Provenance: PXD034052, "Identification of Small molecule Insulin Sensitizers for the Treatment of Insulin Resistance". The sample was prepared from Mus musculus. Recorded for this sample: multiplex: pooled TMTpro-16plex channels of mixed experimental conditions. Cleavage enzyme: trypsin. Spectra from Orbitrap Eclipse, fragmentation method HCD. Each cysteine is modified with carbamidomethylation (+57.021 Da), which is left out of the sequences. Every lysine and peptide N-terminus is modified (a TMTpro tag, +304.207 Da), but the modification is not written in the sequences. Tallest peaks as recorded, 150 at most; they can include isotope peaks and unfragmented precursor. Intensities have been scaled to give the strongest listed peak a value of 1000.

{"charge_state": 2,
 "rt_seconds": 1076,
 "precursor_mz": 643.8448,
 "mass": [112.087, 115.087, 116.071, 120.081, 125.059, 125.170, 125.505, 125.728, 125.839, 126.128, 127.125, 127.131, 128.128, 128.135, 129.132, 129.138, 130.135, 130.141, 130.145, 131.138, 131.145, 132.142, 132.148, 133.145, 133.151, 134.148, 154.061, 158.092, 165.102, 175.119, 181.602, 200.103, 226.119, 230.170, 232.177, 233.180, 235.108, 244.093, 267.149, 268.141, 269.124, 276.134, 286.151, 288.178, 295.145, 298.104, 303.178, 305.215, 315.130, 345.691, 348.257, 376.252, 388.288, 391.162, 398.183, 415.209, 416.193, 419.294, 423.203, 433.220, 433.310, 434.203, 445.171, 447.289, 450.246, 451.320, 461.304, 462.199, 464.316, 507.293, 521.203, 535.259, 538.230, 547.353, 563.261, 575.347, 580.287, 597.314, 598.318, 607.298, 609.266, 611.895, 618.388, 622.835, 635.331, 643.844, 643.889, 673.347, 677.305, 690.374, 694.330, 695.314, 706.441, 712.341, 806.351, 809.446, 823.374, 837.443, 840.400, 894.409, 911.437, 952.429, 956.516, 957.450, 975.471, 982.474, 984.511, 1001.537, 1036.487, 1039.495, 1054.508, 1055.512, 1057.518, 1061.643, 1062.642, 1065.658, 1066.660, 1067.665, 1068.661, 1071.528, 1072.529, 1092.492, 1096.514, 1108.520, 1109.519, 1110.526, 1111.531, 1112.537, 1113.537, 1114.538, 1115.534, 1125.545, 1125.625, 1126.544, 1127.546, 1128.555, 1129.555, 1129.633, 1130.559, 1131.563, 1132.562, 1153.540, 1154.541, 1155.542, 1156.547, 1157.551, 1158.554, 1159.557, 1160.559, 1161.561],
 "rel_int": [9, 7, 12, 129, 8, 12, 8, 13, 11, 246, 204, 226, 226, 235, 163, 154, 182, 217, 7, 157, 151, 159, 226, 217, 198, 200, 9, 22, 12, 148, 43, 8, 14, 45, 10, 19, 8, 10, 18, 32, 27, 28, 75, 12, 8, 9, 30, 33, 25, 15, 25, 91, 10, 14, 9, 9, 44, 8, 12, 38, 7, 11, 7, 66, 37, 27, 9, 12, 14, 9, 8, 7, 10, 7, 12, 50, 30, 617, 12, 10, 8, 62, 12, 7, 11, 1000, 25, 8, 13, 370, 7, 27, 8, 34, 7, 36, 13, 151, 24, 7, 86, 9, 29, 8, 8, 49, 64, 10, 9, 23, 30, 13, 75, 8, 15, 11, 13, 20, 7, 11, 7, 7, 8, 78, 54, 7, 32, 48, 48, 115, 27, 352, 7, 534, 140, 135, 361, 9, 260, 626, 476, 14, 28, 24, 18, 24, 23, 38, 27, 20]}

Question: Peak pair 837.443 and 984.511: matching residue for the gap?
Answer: Spacing 147.068 -> phenylalanine (F), residue mass 147.068.

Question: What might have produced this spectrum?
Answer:
- AAQDFFQR | 0.99

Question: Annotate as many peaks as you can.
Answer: 112.087 is Imm-R-17, 120.081 is Imm-F, 126.128 is reporter, 127.125 is reporter, 127.131 is reporter, 128.128 is reporter, 128.135 is reporter, 129.132 is reporter, 129.138 is reporter, 130.135 is reporter, 130.141 is reporter, 130.145 is reporter, 131.138 is reporter, 131.145 is reporter, 132.142 is reporter, 132.148 is reporter, 133.145 is reporter, 133.151 is reporter, 134.148 is reporter, 158.092 is y1-17, 175.119 is y1, 286.151 is y2-17, 303.178 is y2, 305.215 is whole tag, 315.130 is AQD internal, 348.257 is a1, 376.252 is b1, 391.162 is QDF internal, 419.294 is a2, 423.203 is FFQ internal, 433.220 is y3-17, 447.289 is b2, 450.246 is y3, 462.199 is AQDF internal, 538.230 is QDFF internal, 547.353 is a3, 575.347 is b3, 580.287 is y4-17, 597.314 is y4, 598.318 is y4 isotope, 635.331 is prec-17^2, 643.844 is prec^2, 673.347 is b4-17, 690.374 is b4, 694.330 is y5-18, 695.314 is y5-17, 712.341 is y5, 809.446 is a5, 823.374 is y6-17, 837.443 is b5, 840.400 is y6, 894.409 is y7-17, 911.437 is y7, 956.516 is a6, 984.511 is b6

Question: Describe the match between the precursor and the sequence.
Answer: The mass error is +0.8 ppm, as the calculated m/z is 643.8443.

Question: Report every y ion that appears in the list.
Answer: y1, y2, y3, y4, y5, y6 and y7.

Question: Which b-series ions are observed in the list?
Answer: b1, b2, b3, b4, b5 and b6.